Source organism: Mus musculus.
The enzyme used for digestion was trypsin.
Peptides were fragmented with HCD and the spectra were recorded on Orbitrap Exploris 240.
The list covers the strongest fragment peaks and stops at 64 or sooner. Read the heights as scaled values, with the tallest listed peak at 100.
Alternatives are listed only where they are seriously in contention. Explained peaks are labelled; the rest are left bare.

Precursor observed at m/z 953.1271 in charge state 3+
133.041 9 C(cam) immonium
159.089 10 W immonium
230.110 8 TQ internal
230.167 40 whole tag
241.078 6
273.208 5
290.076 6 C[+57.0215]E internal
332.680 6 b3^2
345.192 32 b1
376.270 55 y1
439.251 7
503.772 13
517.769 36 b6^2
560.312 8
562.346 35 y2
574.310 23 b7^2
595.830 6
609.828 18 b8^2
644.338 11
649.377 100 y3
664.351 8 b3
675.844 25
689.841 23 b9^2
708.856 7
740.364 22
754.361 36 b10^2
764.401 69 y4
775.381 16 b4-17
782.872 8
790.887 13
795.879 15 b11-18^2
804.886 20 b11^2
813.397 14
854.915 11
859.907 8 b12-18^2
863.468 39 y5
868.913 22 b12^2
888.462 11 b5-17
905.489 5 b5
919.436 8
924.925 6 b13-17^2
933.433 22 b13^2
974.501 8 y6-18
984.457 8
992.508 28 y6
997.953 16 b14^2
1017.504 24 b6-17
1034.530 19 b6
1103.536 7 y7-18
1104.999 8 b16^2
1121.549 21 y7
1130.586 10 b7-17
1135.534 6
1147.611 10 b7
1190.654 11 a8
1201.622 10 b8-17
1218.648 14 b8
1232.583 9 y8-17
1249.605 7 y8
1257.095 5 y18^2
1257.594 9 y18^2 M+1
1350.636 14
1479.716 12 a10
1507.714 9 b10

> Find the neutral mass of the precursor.
The m/z less the proton mass (1.00728), all multiplied by 3, is 2856.359 Da.

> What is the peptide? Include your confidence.
[+229.1629]-DYRQLELAC[+57.0215]ETQEEVDSWK[+229.1629]
Probability correct: 99%
Next best: none close